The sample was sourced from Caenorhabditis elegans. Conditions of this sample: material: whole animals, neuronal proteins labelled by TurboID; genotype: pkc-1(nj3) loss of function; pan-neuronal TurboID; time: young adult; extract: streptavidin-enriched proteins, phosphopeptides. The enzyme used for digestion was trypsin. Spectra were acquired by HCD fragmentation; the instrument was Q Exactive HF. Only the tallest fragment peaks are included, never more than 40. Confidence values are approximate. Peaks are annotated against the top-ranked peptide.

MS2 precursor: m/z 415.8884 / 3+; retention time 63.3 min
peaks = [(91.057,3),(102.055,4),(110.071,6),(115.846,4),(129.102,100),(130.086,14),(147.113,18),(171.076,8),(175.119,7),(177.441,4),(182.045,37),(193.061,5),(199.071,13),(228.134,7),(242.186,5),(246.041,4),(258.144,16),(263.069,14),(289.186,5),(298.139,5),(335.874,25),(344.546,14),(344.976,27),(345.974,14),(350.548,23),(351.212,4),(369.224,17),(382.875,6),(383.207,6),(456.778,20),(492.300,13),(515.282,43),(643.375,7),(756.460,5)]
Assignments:
  147.113 y1
  289.186 y3
  515.282 y5
  258.144 y5 2+
  643.375 y6
  756.460 y7
  456.778 y9 2+
  492.300 y10 2+
  263.069 b2
  129.102 y1-H2O
  130.086 y1-NH3
  199.071 b2-CH4SO
  228.134 internal AGV
  298.139 internal PEA
  102.055 imm E
Candidate: DM(+15.99)AGVLKPEAAK (prob. 0.99)
Mass error: -0.1 ppm
Explained intensity: 56%
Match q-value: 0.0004
Species: Caenorhabditis elegans
Residues whose order the peaks leave open: D1-M2, G4-V5, P8-E9